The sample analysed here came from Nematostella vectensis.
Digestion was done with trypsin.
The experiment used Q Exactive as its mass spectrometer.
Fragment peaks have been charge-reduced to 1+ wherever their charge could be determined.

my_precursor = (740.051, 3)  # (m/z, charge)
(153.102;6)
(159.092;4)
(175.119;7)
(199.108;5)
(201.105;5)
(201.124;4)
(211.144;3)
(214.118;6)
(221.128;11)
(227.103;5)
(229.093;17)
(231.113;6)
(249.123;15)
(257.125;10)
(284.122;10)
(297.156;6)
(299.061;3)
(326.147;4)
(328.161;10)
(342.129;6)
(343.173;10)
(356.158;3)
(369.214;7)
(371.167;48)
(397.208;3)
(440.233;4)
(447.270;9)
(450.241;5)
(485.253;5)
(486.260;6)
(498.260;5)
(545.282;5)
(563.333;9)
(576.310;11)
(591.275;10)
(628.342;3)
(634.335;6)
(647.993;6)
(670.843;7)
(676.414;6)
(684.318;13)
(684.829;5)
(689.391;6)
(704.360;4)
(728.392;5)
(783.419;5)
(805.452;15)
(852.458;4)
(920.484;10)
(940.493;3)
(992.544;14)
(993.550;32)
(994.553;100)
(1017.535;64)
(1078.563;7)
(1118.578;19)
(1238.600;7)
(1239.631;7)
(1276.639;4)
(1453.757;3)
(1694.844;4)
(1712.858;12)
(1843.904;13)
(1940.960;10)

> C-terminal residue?
R, arginine.

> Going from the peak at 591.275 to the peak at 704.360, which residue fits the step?
The distance between the peaks is 113.085, which fits the residue mass of leucine or isoleucine (L/I), 113.084.

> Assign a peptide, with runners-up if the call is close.
TFENVIPEGITPDEILFQR
Certainty: confident
Not ruled out: none

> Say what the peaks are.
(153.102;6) [n/a]
(159.092;4) [n/a]
(175.119;7) [y1]
(199.108;5) [n/a]
(201.105;5) [n/a]
(201.124;4) [n/a]
(211.144;3) [n/a]
(214.118;6) [n/a]
(221.128;11) [a2]
(227.103;5) [n/a]
(229.093;17) [n/a]
(231.113;6) [b2-H2O]
(249.123;15) [b2]
(257.125;10) [n/a]
(284.122;10) [internal PEG]
(297.156;6) [n/a]
(299.061;3) [n/a]
(326.147;4) [n/a]
(328.161;10) [n/a]
(342.129;6) [internal PDE]
(343.173;10) [n/a]
(356.158;3) [n/a]
(369.214;7) [internal GITP]
(371.167;48) [n/a]
(397.208;3) [internal IPEG]
(440.233;4) [n/a]
(447.270;9) [n/a]
(450.241;5) [y3]
(485.253;5) [n/a]
(486.260;6) [n/a]
(498.260;5) [n/a]
(545.282;5) [n/a]
(563.333;9) [y4]
(576.310;11) [n/a]
(591.275;10) [b5]
(628.342;3) [n/a]
(634.335;6) [n/a]
(647.993;6) [n/a]
(670.843;7) [n/a]
(676.414;6) [y5]
(684.318;13) [n/a]
(684.829;5) [n/a]
(689.391;6) [n/a]
(704.360;4) [b6]
(728.392;5) [n/a]
(783.419;5) [n/a]
(805.452;15) [y6]
(852.458;4) [n/a]
(920.484;10) [y7]
(940.493;3) [n/a]
(992.544;14) [n/a]
(993.550;32) [n/a]
(994.553;100) [n/a]
(1017.535;64) [y8]
(1078.563;7) [n/a]
(1118.578;19) [y9]
(1238.600;7) [n/a]
(1239.631;7) [n/a]
(1276.639;4) [n/a]
(1453.757;3) [n/a]
(1694.844;4) [n/a]
(1712.858;12) [n/a]
(1843.904;13) [n/a]
(1940.960;10) [n/a]

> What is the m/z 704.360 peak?
m/z 704.360, ion b6, the first 6 residues (TFENVI), charge 1+.

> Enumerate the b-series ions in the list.
b2, b5 and b6.